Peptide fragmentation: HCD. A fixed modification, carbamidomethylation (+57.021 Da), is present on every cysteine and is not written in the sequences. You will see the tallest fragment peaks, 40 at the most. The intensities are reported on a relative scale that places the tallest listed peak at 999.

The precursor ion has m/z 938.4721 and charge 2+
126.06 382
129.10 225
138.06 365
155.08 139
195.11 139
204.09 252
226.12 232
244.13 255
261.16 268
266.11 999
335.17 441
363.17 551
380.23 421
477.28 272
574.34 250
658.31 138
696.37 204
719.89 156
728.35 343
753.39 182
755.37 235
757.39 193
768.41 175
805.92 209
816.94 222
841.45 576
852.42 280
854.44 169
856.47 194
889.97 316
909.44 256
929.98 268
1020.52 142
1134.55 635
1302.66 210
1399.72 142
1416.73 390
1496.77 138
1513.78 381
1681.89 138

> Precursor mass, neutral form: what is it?
The expression (m/z − 1.00728) × 2 evaluates to 1874.930 Da.

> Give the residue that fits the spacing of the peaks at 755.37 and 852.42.
A gap of 97.05 fits proline (P), residue mass 97.05.

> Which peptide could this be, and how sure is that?
1. [Gln->pyro-Glu]-QGPPPPGKPQGPPPQGDNK [confident, 99%]

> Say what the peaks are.
y1-H2O: 129.10
int(GP): 155.08
int(PP): 195.11
int(PQ): 226.12
y2-NH3: 244.13
y2: 261.16
b3: 266.11
a4: 335.17
b4: 363.17
int(PPGK): 380.23
int(PPPGK): 477.28
int(PPPPGK): 574.34
y6: 658.31
y7: 755.37
y15++: 757.39
y16++: 805.92
y8: 852.42
y17++: 854.44
y9: 909.44
y11: 1134.55
y14: 1416.73
y15: 1513.78

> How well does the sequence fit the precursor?
A theoretical m/z of 938.4710 puts the error at +1.1 ppm.

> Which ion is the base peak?
The ion at m/z 266.11 is b3, corresponding to the first 3 residues (QGP), charge 1+.

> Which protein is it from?
Basic salivary proline-rich protein 2 (PRB2, P02812), residues 151 to 169.

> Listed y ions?
y2, y6, y7, y8, y9, y11, y14, y15, y16 and y17.